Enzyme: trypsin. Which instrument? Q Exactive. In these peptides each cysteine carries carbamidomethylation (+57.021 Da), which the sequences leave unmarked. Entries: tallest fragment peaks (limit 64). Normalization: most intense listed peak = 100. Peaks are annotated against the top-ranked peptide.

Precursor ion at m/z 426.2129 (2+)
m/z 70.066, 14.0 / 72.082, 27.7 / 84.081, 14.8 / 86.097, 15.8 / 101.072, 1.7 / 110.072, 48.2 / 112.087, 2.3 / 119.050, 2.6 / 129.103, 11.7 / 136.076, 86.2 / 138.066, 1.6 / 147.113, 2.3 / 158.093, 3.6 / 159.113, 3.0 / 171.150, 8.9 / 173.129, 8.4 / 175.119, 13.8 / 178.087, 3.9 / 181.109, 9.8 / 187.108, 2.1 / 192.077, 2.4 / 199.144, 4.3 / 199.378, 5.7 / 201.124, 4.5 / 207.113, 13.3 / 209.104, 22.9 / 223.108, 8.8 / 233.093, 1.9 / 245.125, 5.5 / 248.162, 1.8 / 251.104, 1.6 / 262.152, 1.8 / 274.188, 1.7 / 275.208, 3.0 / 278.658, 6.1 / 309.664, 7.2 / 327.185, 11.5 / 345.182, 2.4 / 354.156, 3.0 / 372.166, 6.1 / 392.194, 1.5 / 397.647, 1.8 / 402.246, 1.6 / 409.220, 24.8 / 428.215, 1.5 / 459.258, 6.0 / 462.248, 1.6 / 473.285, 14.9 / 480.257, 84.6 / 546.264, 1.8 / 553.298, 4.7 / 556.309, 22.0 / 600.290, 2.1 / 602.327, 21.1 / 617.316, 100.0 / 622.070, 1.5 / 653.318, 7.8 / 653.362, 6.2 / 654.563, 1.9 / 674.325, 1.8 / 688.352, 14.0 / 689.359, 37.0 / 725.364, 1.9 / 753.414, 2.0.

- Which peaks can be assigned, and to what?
  175.119 [y1+], 262.152 [y2+], 409.220 [y3+], 480.257 [y4+], 617.316 [y5+], 688.352 [y6+], 372.166 [b3+], 158.093 [y1-NH3+], 245.125 [y2-NH3+], 392.194 [y3-NH3+], 462.248 [y4-H2O+], 600.290 [y5-NH3+], 354.156 [b3-H2O+], 207.113 [a2+], 181.109 [int. AH-CO], 209.104 [int. AH], 110.072 [imm. H], 112.087 [imm. R-NH3], 136.076 [imm. Y]

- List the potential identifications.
  YAHAFSR [secure]
Apparently also in the isolation window: YSEAQVR (2+, m/z 426.71): 251.104 [b2+], 274.188 [y2+], 402.246 [y3+], 473.285 [y4+], 602.327 [y5+], 689.359 [y6+]